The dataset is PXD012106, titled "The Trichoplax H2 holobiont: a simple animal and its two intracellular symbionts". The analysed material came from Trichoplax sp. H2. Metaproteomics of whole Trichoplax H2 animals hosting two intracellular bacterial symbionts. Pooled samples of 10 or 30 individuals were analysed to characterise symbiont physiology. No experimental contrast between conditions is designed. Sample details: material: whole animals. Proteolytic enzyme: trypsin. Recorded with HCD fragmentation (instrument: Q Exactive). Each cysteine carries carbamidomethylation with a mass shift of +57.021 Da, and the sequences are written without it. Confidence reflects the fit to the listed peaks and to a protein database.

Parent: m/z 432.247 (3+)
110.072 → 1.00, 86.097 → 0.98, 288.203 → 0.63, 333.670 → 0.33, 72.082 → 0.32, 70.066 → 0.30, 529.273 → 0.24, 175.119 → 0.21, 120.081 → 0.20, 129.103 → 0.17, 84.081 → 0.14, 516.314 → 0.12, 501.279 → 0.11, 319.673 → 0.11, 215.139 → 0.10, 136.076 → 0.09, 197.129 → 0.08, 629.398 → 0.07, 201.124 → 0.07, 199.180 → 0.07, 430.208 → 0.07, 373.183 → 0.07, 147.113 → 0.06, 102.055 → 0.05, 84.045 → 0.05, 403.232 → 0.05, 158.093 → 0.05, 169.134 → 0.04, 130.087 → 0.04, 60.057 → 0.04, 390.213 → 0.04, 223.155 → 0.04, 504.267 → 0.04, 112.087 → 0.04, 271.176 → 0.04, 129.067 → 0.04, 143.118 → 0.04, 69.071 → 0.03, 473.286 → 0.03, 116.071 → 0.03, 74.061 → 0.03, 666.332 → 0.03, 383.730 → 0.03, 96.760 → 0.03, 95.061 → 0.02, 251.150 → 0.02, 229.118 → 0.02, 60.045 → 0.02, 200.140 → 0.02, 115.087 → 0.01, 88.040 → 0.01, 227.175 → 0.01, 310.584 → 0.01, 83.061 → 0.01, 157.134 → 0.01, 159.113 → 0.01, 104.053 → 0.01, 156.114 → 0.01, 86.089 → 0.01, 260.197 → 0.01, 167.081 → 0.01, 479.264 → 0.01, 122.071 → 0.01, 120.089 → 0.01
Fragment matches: 175.119 = y(1), 288.203 = y(2), 403.232 = y(3), 516.314 = y(4), 629.398 = y(5), 383.730 = y(6)^2, 373.183 = b(3), 430.208 = b(4), 529.273 = b(5), 666.332 = b(6), 333.670 = b(6)^2, 390.213 = b(7)^2, 504.267 = b(9)^2, 158.093 = y(1)-NH3, 271.176 = y(2)-NH3, 501.279 = a(5), 199.180 = internal II-CO, 201.124 = internal ID-CO, 223.155 = internal HI-CO, 227.175 = internal II, 229.118 = internal ID, 251.150 = internal HI, 479.264 = internal HIID, 72.082 = imm V, 74.061 = imm T, 86.097 = imm L/I, 88.040 = imm D, 110.072 = imm H, 112.087 = imm R-NH3
Rank 1: RTDGVHIIDLR (prob. 99%)
Elemental formula: C55H95N19O17 | Matched intensity: 72% | Backbone bonds with an ion: 8 of 10 | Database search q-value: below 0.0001 | Measured neutral mass: 1293.719 Da | Residues whose order the peaks leave open: R1-D3